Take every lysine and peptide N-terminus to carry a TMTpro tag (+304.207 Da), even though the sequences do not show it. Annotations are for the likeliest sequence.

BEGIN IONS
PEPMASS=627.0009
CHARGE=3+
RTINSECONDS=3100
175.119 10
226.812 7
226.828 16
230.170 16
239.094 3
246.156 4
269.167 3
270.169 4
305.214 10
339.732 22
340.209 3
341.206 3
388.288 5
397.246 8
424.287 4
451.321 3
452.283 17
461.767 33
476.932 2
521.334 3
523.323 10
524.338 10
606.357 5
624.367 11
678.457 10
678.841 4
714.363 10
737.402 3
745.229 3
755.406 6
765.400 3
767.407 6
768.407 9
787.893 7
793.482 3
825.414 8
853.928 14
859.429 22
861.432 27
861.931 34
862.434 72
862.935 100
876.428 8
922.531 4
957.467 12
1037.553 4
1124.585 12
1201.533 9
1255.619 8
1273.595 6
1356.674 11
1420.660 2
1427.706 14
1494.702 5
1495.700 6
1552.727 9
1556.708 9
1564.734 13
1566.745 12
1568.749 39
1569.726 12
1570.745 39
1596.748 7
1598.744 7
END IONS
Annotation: 175.119 is y1 +R; 246.156 is y2 +A; 678.457 is y3 +K; 339.732 is y3²⁺; 793.482 is y4 +D; 397.246 is y4²⁺; 922.531 is y5 +E; 461.767 is y5²⁺; 1037.553 is y6 +D; 1124.585 is y7 +S; 1255.619 is y8 +M; 1356.674 is y9 +T; 678.841 is y9²⁺; 1427.706 is y10 +A; 714.363 is y10²⁺; 452.283 is b1 +F; 523.323 is b2 +A; 624.367 is b3 +T; 755.406 is b4 +M; 957.467 is b6 +SD; 1201.533 is b8 +ED; 606.357 is b3-H2O; 737.402 is b4-H2O; 424.287 is a1; 305.214 is whole tag
First choice: FATMSDEDKAR
Match confidence: 99%
Competing matches: none
Modifications: only the fixed ones; Share of listed intensity explained: 30%; Bond coverage: 10 of 10; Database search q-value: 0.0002; Observed mass: 1877.981 Da; Residues whose order the peaks leave open: none

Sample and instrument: Enzyme: trypsin. Measurements were performed with Orbitrap Fusion Lumos as the instrument.